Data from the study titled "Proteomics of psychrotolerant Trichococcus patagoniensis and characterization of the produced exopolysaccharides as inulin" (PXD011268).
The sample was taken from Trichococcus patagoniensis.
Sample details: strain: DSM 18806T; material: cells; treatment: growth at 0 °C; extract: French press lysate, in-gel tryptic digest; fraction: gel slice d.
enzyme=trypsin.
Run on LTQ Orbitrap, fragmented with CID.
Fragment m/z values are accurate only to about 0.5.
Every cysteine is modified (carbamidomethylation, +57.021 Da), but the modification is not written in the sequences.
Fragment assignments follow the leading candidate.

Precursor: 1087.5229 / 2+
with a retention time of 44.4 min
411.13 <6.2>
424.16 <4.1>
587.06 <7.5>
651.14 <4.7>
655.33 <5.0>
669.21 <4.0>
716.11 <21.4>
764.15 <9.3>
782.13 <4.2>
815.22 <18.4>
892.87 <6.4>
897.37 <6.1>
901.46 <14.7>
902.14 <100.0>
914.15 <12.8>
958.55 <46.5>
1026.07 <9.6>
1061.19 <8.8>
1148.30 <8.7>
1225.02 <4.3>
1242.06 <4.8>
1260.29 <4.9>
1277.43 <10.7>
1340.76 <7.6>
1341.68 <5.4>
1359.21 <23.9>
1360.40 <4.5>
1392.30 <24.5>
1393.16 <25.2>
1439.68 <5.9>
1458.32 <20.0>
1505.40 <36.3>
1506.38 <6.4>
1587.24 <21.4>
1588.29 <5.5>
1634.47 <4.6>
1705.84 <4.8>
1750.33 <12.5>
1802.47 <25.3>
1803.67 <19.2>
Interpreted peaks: y3+ (424.16) | y4+ (587.06) | y5+ (716.11) | y6+ (815.22) | y7+ (914.15) | y8+ (1061.19) | y9+ (1148.30) | y10+ (1277.43) | y11+ (1392.30) | y12+ (1505.40) | y13+ (1634.47) | y15+ (1802.47) | y15++ (902.14) | y16++ (958.55) | b6+ (669.21) | b7+ (782.13) | b9+ (1026.07) | b12+ (1359.21) | b13+ (1458.32) | b15+ (1750.33) | y15-H2O++ (892.87) | b6-H2O+ (651.14) | b7-H2O+ (764.15) | b11-H2O+ (1242.06) | b12+ M+1 (1360.40) | y11+ M+1 (1393.16) | y12+ M+1 (1506.38)
Call: EELPAEIDESFVVEYYNK (secure)
Elemental formula: C99H144N20O35; Monoisotopic mass: 2173.0103 Da; Explained intensity: 81%; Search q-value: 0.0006; Species: Trichococcus patagoniensis; Measured neutral mass: 2173.031 Da